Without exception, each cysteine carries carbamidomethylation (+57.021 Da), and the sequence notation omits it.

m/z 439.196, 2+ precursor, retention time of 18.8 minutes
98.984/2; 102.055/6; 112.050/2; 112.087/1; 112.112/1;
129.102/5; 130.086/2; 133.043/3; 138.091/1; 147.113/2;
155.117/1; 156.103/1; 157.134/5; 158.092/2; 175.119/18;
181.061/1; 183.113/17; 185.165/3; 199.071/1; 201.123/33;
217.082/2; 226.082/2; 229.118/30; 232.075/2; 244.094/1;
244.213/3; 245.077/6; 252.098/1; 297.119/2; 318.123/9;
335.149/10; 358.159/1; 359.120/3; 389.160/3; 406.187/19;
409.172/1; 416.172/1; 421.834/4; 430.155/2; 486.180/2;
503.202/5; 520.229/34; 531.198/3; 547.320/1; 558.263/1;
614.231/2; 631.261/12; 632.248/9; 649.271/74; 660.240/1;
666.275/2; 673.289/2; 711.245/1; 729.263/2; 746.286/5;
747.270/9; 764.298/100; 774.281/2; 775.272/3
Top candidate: LDENACR
Probability correct: 0.99
Formula: C33H56N12O14S; Matched intensity: 83%; Taxon: Entamoeba histolytica; Measured neutral mass: 876.377 Da; Residues whose order the peaks leave open: none
Assignments:
175.119 y1
335.149 y2
406.187 y3
520.229 y4
649.271 y5
764.298 y6
229.118 b2
358.159 b3
158.092 y1-NH3
318.123 y2-NH3
389.160 y3-NH3
503.202 y4-NH3
631.261 y5-H2O
632.248 y5-NH3
746.286 y6-H2O
747.270 y6-NH3
201.123 a2
217.082 int(DE-CO)
226.082 int(EN-H2O)
232.075 int(AC)
244.094 int(EN)
245.077 int(DE)
359.120 int(DEN)
430.155 int(DENA)
102.055 E immonium
112.087 R-NH3 immonium
133.043 C(cam) immonium

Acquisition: Derived from Entamoeba histolytica HM-1:IMSS. Experimental condition: strain: HM-1:IMSS; material: trophozoites; genotype: empty vector (pEhEx-HA mock); treatment: DSP crosslinking; medium: BIS medium; extract: anti-HA co-immunoprecipitation eluate. Digestion enzyme: trypsin. Note that the instrument was Orbitrap Fusion Lumos.